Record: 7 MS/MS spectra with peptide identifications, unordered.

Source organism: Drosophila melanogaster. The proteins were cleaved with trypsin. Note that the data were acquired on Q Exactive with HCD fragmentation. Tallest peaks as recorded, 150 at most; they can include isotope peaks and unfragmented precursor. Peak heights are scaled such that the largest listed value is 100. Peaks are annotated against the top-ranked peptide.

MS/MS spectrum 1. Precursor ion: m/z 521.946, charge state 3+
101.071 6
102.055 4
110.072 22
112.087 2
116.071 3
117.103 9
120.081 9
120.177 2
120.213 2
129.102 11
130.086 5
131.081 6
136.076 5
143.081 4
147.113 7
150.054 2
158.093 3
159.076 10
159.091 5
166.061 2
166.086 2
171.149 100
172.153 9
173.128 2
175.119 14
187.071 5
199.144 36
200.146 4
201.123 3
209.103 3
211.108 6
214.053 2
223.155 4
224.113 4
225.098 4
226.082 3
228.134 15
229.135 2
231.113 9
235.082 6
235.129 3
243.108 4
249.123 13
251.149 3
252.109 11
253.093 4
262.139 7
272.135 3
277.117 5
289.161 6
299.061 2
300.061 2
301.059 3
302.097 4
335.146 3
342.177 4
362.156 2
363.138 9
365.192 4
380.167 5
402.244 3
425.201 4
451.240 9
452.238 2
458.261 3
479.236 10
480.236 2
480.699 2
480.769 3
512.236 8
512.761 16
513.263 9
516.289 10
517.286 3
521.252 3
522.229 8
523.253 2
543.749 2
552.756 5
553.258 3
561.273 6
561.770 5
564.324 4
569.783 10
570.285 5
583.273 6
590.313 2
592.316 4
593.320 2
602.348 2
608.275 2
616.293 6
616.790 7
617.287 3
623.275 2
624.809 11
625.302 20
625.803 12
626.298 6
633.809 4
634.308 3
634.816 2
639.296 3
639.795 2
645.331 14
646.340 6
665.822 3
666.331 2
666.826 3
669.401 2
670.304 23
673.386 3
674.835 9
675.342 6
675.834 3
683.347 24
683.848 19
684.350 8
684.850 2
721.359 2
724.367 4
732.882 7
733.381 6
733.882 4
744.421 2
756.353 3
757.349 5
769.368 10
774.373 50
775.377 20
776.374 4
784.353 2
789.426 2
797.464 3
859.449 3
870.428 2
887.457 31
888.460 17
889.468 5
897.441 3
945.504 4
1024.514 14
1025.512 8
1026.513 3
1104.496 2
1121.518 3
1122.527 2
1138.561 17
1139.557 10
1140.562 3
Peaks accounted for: 175.119 -> y1; 289.161 -> y2; 402.244 -> y3; 516.289 -> y4; 645.331 -> y5; 774.373 -> y6; 887.457 -> y7; 1024.514 -> y8; 512.761 -> y8++; 1138.561 -> y9; 569.783 -> y9++; 633.809 -> y10++; 683.347 -> y11++; 732.882 -> y12++; 199.144 -> b2; 158.093 -> y1-NH3; 272.135 -> y2-NH3; 757.349 -> y6-NH3; 870.428 -> y7-NH3; 561.273 -> y9-NH3++; 624.809 -> y10-H2O++; 625.302 -> y10-NH3++; 674.835 -> y11-NH3++; 724.367 -> y12-NH3++; 171.149 -> a2; 223.155 -> HI-CO internal; 224.113 -> NH-CO internal; 228.134 -> VQ internal; 243.108 -> QN internal; 251.149 -> HI internal; 252.109 -> NH internal; 342.177 -> VQN internal; 365.192 -> NHI internal; 380.167 -> QNH internal; 479.236 -> VQNH internal; 101.071 -> imm(Q); 102.055 -> imm(E); 110.072 -> imm(H); 112.087 -> imm(R-NH3); 172.153 -> a2 M+1; 200.146 -> b2 M+1; 229.135 -> VQ internal M+1; 480.236 -> VQNH internal M+1; 513.263 -> y8++ M+1; 561.770 -> y9-NH3++ M+1; 570.285 -> y9++ M+1; 625.803 -> y10-NH3++ M+1; 634.308 -> y10++ M+1; 675.342 -> y11-NH3++ M+1; 683.848 -> y11++ M+1; 684.350 -> y11++ M+2; 684.850 -> y11++ M+3; 733.381 -> y12++ M+1; 733.882 -> y12++ M+2; 775.377 -> y6 M+1; 776.374 -> y6 M+2; 888.460 -> y7 M+1; 889.468 -> y7 M+2; 1025.512 -> y8 M+1; 1026.513 -> y8 M+2; 1139.557 -> y9 M+1; 1140.562 -> y9 M+2
Candidates:
  VVVQNHIEENLNR, near certain
Share of listed intensity explained: 64%

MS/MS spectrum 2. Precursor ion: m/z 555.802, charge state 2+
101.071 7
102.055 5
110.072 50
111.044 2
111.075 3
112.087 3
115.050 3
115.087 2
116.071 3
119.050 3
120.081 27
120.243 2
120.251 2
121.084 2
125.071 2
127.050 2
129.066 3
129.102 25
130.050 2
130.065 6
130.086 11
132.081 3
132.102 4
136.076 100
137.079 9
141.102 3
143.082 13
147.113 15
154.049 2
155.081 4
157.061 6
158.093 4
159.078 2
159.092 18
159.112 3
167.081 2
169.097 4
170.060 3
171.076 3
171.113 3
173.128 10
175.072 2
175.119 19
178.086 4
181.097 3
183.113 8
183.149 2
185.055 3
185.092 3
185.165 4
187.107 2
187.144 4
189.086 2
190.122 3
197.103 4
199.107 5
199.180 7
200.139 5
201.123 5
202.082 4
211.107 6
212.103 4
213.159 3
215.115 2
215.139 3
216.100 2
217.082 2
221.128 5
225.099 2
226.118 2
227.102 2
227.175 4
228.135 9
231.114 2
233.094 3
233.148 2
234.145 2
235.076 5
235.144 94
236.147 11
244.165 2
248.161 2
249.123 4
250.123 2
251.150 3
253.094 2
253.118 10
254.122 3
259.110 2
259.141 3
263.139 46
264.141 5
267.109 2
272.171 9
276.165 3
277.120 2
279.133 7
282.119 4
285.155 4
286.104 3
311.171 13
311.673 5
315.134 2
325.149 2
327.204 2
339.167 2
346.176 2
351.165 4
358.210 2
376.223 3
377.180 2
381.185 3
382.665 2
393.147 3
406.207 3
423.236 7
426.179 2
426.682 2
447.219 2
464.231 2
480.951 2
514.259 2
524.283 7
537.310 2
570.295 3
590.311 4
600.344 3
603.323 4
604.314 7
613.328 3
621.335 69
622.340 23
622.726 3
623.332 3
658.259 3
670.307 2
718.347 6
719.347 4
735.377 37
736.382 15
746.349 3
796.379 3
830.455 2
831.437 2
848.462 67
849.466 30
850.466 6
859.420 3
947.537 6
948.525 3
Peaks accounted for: 175.119 -> y1; 276.165 -> y2; 423.236 -> y3; 524.283 -> y4; 621.335 -> y5; 311.171 -> y5++; 735.377 -> y6; 848.462 -> y7; 947.537 -> y8; 263.139 -> b2; 376.223 -> b3; 158.093 -> y1-NH3; 259.141 -> y2-NH3; 406.207 -> y3-NH3; 603.323 -> y5-H2O; 604.314 -> y5-NH3; 718.347 -> y6-NH3; 830.455 -> y7-H2O; 831.437 -> y7-NH3; 358.210 -> b3-H2O; 570.295 -> b5-NH3; 235.144 -> a2; 171.113 -> PT-CO internal; 181.097 -> PT-H2O internal; 185.165 -> VL-CO internal; 199.107 -> PT internal; 200.139 -> LN-CO internal; 212.103 -> NP internal; 213.159 -> VL internal; 221.128 -> TF-CO internal; 228.135 -> LN internal; 231.114 -> TF-H2O internal; 249.123 -> TF internal; 327.204 -> VLN internal; 346.176 -> PTF internal; 112.087 -> imm(R-NH3); 120.081 -> imm(F); 136.076 -> imm(Y); 121.084 -> imm(F) M+1; 137.079 -> imm(Y) M+1; 236.147 -> a2 M+1; 264.141 -> b2 M+1; 311.673 -> y5++ M+1; 622.340 -> y5 M+1; 719.347 -> y6-NH3 M+1; 736.382 -> y6 M+1; 849.466 -> y7 M+1; 850.466 -> y7 M+2
Candidates:
  YVLNPTFTR, near certain
Share of listed intensity explained: 61%

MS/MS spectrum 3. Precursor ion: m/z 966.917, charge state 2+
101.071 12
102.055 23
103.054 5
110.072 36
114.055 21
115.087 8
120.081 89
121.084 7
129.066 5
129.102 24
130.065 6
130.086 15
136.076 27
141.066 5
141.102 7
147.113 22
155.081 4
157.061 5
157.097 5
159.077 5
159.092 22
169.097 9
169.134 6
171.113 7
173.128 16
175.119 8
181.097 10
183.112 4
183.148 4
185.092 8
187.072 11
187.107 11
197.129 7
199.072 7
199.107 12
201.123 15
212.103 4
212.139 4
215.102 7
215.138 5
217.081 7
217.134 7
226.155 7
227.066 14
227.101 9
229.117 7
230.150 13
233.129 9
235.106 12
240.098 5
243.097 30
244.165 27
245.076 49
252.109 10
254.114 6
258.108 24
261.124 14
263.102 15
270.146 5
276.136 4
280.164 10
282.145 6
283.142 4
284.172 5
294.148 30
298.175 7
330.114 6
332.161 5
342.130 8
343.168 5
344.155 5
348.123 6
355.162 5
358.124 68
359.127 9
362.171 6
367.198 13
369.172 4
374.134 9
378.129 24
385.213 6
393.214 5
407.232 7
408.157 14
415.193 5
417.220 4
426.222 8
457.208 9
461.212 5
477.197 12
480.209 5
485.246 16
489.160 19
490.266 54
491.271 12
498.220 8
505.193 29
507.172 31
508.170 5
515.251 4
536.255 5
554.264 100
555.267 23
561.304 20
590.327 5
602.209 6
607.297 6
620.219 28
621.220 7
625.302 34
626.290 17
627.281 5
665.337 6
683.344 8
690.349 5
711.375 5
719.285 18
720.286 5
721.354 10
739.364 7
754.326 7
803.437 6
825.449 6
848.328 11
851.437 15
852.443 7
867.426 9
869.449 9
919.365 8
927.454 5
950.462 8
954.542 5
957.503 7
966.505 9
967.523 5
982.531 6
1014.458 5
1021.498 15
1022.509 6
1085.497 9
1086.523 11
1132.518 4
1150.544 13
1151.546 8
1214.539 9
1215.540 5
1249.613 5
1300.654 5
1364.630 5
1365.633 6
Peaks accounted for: 147.113 -> y1; 294.148 -> y2; 457.208 -> y3; 554.264 -> y4; 625.302 -> y5; 867.426 -> y7; 1014.458 -> y8; 1085.497 -> y9; 1214.539 -> y10; 114.055 -> b1; 243.097 -> b2; 358.124 -> b3; 505.193 -> b4; 620.219 -> b5; 719.285 -> b6; 848.328 -> b7; 919.365 -> b8; 129.102 -> y1-H2O; 130.086 -> y1-NH3; 230.150 -> y2-CH4SO; 276.136 -> y2-H2O; 393.214 -> y3-CH4SO; 490.266 -> y4-CH4SO; 536.255 -> y4-H2O; 561.304 -> y5-CH4SO; 690.349 -> y6-CH4SO; 950.462 -> y8-CH4SO; 1021.498 -> y9-CH4SO; 1150.544 -> y10-CH4SO; 1249.613 -> y11-CH4SO; 1364.630 -> y12-CH4SO; 602.209 -> b5-H2O; 215.102 -> a2; 477.197 -> a4; 330.114 -> EAM[Oxidation]-H2O internal; 332.161 -> AM[Oxidation]L internal; 348.123 -> EAM[Oxidation] internal; 362.171 -> FDV internal; 378.129 -> DFD internal; 408.157 -> PYM[Oxidation] internal; 507.172 -> EDFD internal; 102.055 -> imm(E); 120.081 -> imm(F); 136.076 -> imm(Y); 121.084 -> imm(F) M+1; 359.127 -> b3 M+1; 491.271 -> y4-CH4SO M+1; 508.170 -> EDFD internal M+1; 555.267 -> y4 M+1; 621.220 -> b5 M+1; 720.286 -> b6 M+1; 1022.509 -> y9-CH4SO M+1; 1151.546 -> y10-CH4SO M+1; 1215.540 -> y10 M+1; 1365.633 -> y12-CH4SO M+1
Candidates:
  [Acetyl]-AEDFDVEAM[Oxidation]LEAPYM[Oxidation]K, near certain
Share of listed intensity explained: 54%

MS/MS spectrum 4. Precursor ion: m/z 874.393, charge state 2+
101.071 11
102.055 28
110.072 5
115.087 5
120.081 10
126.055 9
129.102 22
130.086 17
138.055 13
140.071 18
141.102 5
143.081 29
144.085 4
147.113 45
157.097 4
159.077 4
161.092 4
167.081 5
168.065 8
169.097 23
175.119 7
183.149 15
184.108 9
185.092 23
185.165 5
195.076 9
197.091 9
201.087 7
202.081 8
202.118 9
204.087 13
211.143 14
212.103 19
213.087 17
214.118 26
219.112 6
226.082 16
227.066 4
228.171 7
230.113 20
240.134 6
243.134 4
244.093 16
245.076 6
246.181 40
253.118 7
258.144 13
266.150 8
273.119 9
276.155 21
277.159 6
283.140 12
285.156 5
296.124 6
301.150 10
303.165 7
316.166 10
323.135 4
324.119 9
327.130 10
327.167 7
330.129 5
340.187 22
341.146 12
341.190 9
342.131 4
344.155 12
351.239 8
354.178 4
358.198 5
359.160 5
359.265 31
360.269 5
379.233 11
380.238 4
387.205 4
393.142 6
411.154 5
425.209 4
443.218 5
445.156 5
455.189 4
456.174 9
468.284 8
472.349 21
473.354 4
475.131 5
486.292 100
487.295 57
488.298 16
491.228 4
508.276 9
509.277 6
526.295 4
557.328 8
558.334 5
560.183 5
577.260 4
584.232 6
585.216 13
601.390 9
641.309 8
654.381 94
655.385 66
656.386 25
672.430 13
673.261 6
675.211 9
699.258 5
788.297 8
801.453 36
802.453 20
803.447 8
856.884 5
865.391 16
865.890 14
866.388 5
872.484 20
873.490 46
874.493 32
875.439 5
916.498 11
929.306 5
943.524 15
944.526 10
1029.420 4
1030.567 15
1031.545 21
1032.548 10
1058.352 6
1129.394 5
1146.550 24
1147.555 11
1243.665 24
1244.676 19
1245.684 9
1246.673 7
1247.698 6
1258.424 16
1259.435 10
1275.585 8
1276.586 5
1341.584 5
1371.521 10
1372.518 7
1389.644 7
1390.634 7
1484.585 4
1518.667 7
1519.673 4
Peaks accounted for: 147.113 -> y1; 246.181 -> y2; 359.265 -> y3; 472.349 -> y4; 601.390 -> y5; 672.430 -> y6; 916.498 -> y8; 1146.550 -> y10; 1275.585 -> y11; 1389.644 -> y12; 1518.667 -> y13; 230.113 -> b2; 359.160 -> b3; 129.102 -> y1-H2O; 130.086 -> y1-NH3; 228.171 -> y2-H2O; 212.103 -> b2-H2O; 213.087 -> b2-NH3; 341.146 -> b3-H2O; 342.131 -> b3-NH3; 455.189 -> b4-H2O; 456.174 -> b4-NH3; 584.232 -> b5-H2O; 585.216 -> b5-NH3; 699.258 -> b6-H2O; 929.306 -> b8-H2O; 1058.352 -> b9-H2O; 1129.394 -> b10-H2O; 1258.424 -> b11-H2O; 1371.521 -> b12-H2O; 101.071 -> a1; 202.118 -> a2; 865.391 -> prec-H2O++; 330.129 -> EAE internal; 445.156 -> DEAE internal; 475.131 -> EDDD internal; 102.055 -> imm(E); 360.269 -> y3 M+1; 473.354 -> y4 M+1; 865.890 -> prec-H2O++ M+1; 866.388 -> prec-H2O++ M+2; 1147.555 -> y10 M+1; 1259.435 -> b11-H2O M+1; 1276.586 -> y11 M+1; 1372.518 -> b12-H2O M+1; 1519.673 -> y13 M+1
Candidates:
  QTENEDDDEAEIIVK, very likely
Share of listed intensity explained: 29%

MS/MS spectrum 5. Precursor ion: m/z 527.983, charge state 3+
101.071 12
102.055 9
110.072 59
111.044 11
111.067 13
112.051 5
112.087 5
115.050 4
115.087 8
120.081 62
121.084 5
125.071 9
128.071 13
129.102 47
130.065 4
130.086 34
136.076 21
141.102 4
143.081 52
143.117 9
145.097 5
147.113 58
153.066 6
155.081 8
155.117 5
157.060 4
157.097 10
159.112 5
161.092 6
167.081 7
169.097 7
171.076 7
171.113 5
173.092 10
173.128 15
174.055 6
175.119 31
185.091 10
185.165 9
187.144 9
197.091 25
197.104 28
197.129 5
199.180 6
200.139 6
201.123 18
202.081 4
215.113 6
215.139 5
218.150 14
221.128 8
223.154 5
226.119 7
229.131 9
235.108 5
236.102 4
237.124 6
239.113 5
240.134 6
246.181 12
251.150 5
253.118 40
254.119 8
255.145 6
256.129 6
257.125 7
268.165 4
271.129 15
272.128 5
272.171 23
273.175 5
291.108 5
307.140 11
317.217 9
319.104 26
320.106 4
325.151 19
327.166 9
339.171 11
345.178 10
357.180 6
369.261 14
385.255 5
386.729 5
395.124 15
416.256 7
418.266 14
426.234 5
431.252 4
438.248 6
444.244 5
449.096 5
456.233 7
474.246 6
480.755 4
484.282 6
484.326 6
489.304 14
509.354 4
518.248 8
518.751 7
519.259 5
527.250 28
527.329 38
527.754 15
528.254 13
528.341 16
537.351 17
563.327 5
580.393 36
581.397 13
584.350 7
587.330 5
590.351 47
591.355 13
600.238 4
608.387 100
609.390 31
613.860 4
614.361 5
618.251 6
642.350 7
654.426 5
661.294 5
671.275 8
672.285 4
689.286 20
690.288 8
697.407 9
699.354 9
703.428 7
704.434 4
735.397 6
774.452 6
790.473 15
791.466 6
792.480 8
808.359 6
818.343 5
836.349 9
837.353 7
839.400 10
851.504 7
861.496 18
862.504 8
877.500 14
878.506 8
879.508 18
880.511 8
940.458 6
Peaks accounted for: 147.113 -> y1; 246.181 -> y2; 317.217 -> y3; 159.112 -> y3++; 418.266 -> y4; 489.304 -> y5; 590.351 -> y6; 703.428 -> y7; 790.473 -> y8; 877.500 -> y9; 369.261 -> b3; 537.351 -> b5; 608.387 -> b6; 792.480 -> b8; 879.508 -> b9; 129.102 -> y1-H2O; 130.086 -> y1-NH3; 201.123 -> y4-NH3++; 386.729 -> y8-H2O++; 861.496 -> b9-H2O; 431.252 -> b9-H2O++; 185.165 -> a2; 509.354 -> a5; 580.393 -> a6; 791.466 -> prec++; 240.134 -> PAA internal; 256.129 -> APS internal; 327.166 -> AAPS internal; 345.178 -> TATA internal; 112.087 -> imm(R-NH3); 581.397 -> a6 M+1; 591.355 -> y6 M+1; 609.390 -> b6 M+1; 704.434 -> y7 M+1; 862.504 -> b9-H2O M+1; 878.506 -> y9 M+1; 880.511 -> b9 M+1
Candidates:
  LVRPAAPSSITATAVK, near certain
Share of listed intensity explained: 36%

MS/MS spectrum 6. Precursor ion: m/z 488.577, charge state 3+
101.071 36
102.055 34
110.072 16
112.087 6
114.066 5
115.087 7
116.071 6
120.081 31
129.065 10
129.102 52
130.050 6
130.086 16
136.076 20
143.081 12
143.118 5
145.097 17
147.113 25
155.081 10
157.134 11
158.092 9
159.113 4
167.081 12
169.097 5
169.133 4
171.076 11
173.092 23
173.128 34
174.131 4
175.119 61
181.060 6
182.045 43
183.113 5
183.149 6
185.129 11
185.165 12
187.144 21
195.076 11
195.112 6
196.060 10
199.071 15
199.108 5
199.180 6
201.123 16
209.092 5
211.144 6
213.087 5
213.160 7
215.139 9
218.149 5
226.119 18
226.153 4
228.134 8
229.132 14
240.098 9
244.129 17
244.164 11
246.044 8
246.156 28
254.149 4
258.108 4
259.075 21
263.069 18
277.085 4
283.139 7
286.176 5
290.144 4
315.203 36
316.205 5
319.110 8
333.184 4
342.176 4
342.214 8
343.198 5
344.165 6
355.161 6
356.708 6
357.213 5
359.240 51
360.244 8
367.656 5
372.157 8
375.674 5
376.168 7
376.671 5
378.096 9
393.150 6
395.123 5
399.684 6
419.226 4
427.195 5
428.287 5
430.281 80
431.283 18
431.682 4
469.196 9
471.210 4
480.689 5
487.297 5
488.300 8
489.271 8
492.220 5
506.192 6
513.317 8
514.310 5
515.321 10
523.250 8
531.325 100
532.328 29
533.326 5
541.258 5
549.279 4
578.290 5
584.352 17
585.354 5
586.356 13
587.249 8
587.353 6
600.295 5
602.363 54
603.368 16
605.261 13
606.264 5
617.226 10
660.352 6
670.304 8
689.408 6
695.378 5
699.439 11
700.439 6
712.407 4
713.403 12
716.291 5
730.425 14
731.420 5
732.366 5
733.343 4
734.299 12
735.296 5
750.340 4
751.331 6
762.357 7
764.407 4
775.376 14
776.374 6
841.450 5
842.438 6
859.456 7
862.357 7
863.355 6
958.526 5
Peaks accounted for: 175.119 -> y1; 246.156 -> y2; 359.240 -> y3; 430.281 -> y4; 531.325 -> y5; 602.363 -> y6; 730.425 -> y7; 859.456 -> y8; 958.526 -> y9; 263.069 -> b2; 378.096 -> b3; 506.192 -> b4; 605.261 -> b5; 734.299 -> b6; 367.656 -> b6++; 862.357 -> b7; 431.682 -> b7++; 158.092 -> y1-NH3; 229.132 -> y2-NH3; 342.214 -> y3-NH3; 513.317 -> y5-H2O; 584.352 -> y6-H2O; 712.407 -> y7-H2O; 713.403 -> y7-NH3; 356.708 -> y7-H2O++; 841.450 -> y8-H2O; 842.438 -> y8-NH3; 199.071 -> b2-CH4SO; 541.258 -> b5-CH4SO; 587.249 -> b5-H2O; 670.304 -> b6-CH4SO; 716.291 -> b6-H2O; 732.366 -> prec++; 226.119 -> ATA-H2O internal; 244.129 -> ATA internal; 286.176 -> TAL internal; 343.198 -> DKV internal; 357.213 -> KVE internal; 101.071 -> imm(Q); 102.055 -> imm(E); 112.087 -> imm(R-NH3); 360.244 -> y3 M+1; 431.283 -> y4 M+1; 532.328 -> y5 M+1; 533.326 -> y5 M+2; 585.354 -> y6-H2O M+1; 603.368 -> y6 M+1; 606.264 -> b5 M+1; 735.296 -> b6 M+1; 863.355 -> b7 M+1
Candidates:
  DM[Oxidation]DKVEQATALAR, near certain
Share of listed intensity explained: 47%

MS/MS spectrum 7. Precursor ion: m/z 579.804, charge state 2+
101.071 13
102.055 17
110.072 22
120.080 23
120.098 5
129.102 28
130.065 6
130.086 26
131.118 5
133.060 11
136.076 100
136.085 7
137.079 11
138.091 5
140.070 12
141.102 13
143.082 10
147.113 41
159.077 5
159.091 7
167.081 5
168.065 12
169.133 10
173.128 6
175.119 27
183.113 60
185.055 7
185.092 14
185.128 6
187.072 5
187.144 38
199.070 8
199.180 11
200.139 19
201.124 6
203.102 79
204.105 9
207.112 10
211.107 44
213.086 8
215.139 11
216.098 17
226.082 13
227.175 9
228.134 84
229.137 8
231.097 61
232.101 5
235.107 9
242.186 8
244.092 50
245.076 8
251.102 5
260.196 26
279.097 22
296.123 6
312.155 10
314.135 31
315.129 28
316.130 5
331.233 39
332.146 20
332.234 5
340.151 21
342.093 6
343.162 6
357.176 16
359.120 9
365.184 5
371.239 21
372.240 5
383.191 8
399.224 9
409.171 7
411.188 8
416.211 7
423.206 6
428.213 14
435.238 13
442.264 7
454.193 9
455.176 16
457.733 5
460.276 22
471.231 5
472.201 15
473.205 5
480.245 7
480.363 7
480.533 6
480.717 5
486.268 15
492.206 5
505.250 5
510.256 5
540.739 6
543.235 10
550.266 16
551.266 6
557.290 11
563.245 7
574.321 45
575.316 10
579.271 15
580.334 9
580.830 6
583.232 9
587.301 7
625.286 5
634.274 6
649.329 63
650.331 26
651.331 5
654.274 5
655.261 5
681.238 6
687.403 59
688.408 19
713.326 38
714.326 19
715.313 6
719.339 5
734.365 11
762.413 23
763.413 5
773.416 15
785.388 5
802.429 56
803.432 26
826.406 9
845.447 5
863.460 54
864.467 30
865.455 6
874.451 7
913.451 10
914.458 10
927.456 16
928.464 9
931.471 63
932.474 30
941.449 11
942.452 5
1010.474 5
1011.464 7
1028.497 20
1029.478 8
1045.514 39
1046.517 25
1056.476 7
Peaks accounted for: 147.113 -> y1; 260.196 -> y2; 331.233 -> y3; 460.276 -> y4; 574.321 -> y5; 687.403 -> y6; 802.429 -> y7; 931.471 -> y8; 1045.514 -> y9; 228.134 -> b2; 357.176 -> b3; 472.201 -> b4; 129.102 -> y1-H2O; 130.086 -> y1-NH3; 242.186 -> y2-H2O; 442.264 -> y4-H2O; 557.290 -> y5-NH3; 1028.497 -> y9-NH3; 211.107 -> b2-NH3; 340.151 -> b3-NH3; 454.193 -> b4-H2O; 455.176 -> b4-NH3; 200.139 -> a2; 315.129 -> NEA internal; 343.162 -> DLN internal; 359.120 -> NED internal; 428.213 -> LNEA internal; 102.055 -> imm(E); 229.137 -> b2 M+1; 316.130 -> NEA internal M+1; 332.234 -> y3 M+1; 473.205 -> b4 M+1; 688.408 -> y6 M+1; 803.432 -> y7 M+1; 932.474 -> y8 M+1; 1046.517 -> y9 M+1
Candidates:
  LNEDLNEALK, near certain
Share of listed intensity explained: 37%